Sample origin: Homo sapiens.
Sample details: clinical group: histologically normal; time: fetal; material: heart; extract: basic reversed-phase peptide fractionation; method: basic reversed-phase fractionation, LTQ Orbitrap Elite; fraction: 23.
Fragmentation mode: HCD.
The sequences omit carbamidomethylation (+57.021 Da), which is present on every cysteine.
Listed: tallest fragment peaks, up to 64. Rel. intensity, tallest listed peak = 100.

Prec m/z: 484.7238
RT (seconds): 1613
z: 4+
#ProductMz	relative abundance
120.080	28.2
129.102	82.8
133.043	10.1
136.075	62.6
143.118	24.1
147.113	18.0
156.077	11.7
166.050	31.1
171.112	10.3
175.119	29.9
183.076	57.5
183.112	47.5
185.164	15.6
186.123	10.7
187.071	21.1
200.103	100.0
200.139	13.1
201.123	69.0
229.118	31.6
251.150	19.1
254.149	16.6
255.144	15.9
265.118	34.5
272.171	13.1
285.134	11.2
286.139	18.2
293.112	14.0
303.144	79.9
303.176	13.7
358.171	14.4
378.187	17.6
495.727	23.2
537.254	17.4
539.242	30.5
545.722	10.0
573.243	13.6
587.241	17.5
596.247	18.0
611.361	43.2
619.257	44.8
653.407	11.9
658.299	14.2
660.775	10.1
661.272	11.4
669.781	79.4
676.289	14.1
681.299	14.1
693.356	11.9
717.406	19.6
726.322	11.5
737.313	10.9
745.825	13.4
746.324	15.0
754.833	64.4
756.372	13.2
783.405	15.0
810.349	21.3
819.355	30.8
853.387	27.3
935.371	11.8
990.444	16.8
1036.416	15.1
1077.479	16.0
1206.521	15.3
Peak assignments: 120.080 immonium F, 133.043 immonium C(cam), 143.118 int GL-CO, 171.112 int GL, 183.076 b2-NH3, 187.071 int EG, 200.103 b2, 201.123 int VE-CO, 229.118 int VE, 285.134 y6 3+, 286.139 int VEG, 303.144 y2, 495.727 y7 2+, 537.254 y4, 539.242 y8 2+, 619.257 y9 2+, 660.775 y10-H2O 2+, 661.272 y10-NH3 2+, 669.781 y10 2+, 693.356 y5, 726.322 y11 2+, 745.825 y12-H2O 2+, 746.324 y12-NH3 2+, 754.833 y12 2+, 810.349 y13-H2O 2+, 819.355 y13 2+, 853.387 y6, 990.444 y7, 1077.479 y8
Matches: {"AQVEGLTCSHCRPHHF": 0.99}
Modifications: only the fixed ones
Calculated monoisotopic mass: 1934.8628 Da
Mass error: +1.7 ppm
Bonds covered: 12 of 15
Protein match: Basement membrane-specific heparan sulfate proteoglycan core protein (HSPG2, P98160)
Residues: 1297-1312
Observed mass: 1934.866 Da